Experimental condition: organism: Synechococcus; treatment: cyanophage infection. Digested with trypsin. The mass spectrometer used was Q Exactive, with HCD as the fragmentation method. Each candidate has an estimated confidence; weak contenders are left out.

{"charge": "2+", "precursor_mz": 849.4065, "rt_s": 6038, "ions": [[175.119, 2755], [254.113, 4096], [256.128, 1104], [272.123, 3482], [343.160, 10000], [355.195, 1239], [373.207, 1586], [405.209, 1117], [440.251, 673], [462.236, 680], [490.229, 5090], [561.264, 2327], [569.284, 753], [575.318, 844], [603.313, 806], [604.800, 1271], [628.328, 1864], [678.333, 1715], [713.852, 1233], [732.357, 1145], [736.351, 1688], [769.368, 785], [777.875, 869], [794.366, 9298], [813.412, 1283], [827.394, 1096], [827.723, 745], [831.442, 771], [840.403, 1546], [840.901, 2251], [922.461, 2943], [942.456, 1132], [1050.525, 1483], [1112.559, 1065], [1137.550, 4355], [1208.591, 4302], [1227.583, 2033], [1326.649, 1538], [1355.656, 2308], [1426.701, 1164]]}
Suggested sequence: [+42.0106]-TQAFASQKPYETER (almost certain)
PTMs: acetylation on the N-terminus
Molecular formula: C74H112N20O26
Calculated mass: 1696.8057 Da
Cleavages seen: 10 of 13
Observed mass: 1696.798 Da
Stretches of unproven order: P9-E11, T12-E13
Peak annotations: {"175.119": "y1", "405.209": "y3", "794.366": "y6", "922.461": "y7", "1050.525": "y8", "1137.550": "y9", "569.284": "y9^2+", "1208.591": "y10", "604.800": "y10^2+", "1355.656": "y11", "678.333": "y11^2+", "1426.701": "y12", "713.852": "y12^2+", "777.875": "y13^2+", "272.123": "b2", "343.160": "b3", "490.229": "b4", "561.264": "b5", "769.368": "y13-NH3^2+", "254.113": "b2-H2O", "462.236": "a4", "840.403": "prec-H2O^2+", "840.901": "prec-NH3^2+"}
Likely interfering peptide: ATTVVDGLEGQPASPEK (2+, m/z 849.93): b4 373.207, y6 628.328, y8 813.412, y9 942.456, y11 1112.559, y12 1227.583, b14 1326.649